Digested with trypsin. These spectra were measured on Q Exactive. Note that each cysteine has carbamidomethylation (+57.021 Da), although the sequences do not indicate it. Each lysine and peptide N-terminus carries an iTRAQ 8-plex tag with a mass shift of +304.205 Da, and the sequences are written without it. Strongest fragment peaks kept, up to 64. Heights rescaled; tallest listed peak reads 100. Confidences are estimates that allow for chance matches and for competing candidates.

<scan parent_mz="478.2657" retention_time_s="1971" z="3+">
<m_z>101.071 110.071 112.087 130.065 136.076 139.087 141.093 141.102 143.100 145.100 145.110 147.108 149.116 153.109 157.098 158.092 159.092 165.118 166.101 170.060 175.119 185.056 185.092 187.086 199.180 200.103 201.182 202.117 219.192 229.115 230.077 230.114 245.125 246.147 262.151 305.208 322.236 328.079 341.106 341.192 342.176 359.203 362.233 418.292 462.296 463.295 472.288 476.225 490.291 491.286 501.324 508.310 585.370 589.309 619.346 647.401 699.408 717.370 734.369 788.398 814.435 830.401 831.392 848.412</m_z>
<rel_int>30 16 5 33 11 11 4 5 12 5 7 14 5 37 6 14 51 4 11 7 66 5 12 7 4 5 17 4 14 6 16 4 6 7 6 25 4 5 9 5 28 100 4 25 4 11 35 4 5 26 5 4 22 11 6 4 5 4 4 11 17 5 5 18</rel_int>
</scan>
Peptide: WQN[+0.9840]NLLPSR - 0.95
Modified residues: deamidation on N3
Formula: C57[13C]7H101N18[15N]O18
Mass error: -1.7 ppm
Cleavages seen: 8 of 8
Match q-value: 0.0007
Observed mass: 1431.775 Da
Annotated peaks:
imm Q: 101.071
imm R-NH3: 112.087
int. PS-CO: 157.098
y1-NH3: 158.092
imm W: 159.092
y1: 175.119
int. PS: 185.092
int. N[+0.9840]N: 230.077
y2-NH3: 245.125
y2: 262.151
cleaved tag: 305.208
y3-H2O: 341.192
y3-NH3: 342.176
y3: 359.203
a1: 463.295
y4: 472.288
b1: 491.286
y5: 585.370
b2: 619.346
y6: 699.408
b3: 734.369
y7: 814.435
b4-H2O: 830.401
b4-NH3: 831.392
b4: 848.412